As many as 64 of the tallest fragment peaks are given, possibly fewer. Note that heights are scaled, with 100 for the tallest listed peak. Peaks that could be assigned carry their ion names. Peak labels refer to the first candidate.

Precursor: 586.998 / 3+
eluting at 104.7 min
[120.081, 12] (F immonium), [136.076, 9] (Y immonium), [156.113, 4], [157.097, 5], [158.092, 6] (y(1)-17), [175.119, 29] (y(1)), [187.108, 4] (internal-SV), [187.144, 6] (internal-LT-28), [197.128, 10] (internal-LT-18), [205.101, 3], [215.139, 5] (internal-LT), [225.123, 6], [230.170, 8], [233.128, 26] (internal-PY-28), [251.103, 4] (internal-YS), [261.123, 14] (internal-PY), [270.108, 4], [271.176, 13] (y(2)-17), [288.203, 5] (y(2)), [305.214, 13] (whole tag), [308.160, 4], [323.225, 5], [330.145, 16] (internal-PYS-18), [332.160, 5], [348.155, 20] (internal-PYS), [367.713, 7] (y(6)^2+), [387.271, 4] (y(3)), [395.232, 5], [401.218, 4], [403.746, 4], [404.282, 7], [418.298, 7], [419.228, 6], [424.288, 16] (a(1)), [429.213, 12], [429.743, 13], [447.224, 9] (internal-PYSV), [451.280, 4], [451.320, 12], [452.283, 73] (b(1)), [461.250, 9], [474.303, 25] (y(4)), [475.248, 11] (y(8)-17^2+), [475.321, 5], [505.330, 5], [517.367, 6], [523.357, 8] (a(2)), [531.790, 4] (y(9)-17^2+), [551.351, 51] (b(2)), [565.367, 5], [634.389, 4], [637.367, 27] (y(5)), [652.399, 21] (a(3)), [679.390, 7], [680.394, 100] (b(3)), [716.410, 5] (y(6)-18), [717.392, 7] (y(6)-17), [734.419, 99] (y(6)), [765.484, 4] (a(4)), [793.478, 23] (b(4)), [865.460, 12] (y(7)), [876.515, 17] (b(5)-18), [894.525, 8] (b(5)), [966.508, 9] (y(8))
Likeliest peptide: [+304.2071]-FVELTMPYSVIR
Posterior probability: 0.99
Elemental formula: C76[13C]7H132N16[15N]2O21S
Calculated mass: 1757.9711 Da
Cleavage: one end was not made by the enzyme
Order taken from the database: none

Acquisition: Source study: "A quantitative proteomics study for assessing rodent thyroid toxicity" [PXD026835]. The specimen is from Rattus norvegicus. Conditions of this sample: strain: Wistar (RjHan:WI), male; material: liver; fraction: 1. The protease used was trypsin. Spectra were acquired by HCD fragmentation; the instrument was Q Exactive HF.